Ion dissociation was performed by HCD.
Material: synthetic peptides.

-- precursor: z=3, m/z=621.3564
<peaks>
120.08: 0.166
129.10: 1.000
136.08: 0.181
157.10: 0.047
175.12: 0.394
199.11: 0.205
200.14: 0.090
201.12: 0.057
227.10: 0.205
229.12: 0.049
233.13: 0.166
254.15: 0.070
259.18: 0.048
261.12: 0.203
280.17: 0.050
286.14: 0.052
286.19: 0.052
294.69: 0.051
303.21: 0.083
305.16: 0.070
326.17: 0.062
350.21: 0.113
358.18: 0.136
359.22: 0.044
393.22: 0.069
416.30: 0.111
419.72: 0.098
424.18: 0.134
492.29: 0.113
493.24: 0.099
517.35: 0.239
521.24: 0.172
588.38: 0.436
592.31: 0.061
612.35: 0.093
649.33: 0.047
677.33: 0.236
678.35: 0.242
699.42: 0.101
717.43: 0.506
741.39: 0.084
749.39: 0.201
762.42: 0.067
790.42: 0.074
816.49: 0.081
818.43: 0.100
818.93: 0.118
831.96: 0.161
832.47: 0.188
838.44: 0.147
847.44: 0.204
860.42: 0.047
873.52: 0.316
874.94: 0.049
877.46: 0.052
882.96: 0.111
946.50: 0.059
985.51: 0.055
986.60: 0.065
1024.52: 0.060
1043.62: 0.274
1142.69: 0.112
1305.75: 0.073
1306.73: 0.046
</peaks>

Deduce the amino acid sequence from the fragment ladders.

The precursor m/z of 621.3564 at charge 3+ translates to a neutral mass of 1861.047 Da.

Series: y; read from: C-terminus; start: water plus a proton (19.018):
y1 175.12: +156.10 = R
y2 303.21: +128.09 = K
y3 416.30: +113.09 = L/I
y4 517.35: +101.05 = T
y5 588.38: +71.03 = A
y6 717.43: +129.05 = E
y7 816.49: +99.06 = V
y8 873.52: +57.03 = G
y9 986.60: +113.08 = L/I
y10 1043.62: +57.02 = G
y11 1142.69: +99.07 = V
y12 1305.75: +163.06 = Y
Whole peptide (MH+) minus the last y ion: 556.30 = an unread stretch

Together the steps give (556.30 Da)YVGLGVEATLKR, with each open stretch written as its mass. L is written for L/I.

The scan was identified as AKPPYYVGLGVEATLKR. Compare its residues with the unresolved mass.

The gap of 556.30 is AKPPY, calculated 556.301.
Its calculated mass is 1861.046 Da, and the precursor gives 1861.047.

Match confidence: 98%
Peak annotations: y1 175.12, y2 303.21, y3 416.30, y4 517.35, y4^2 259.18, y5 588.38, y5^2 294.69, y6 717.43, y7 816.49, y8 873.52, y9 986.60, y10 1043.62, y11 1142.69, y12 1305.75, y15^2 831.96, b2 200.14, y2-17 286.19, y6-18 699.42, y6-18^2 350.21, b3-17 280.17, int(GVE) 286.14, int(PPY) 358.18, int(PPYY) 521.24, int(PPYYVG) 677.33, immonium Y 136.08, y15^2+i 832.47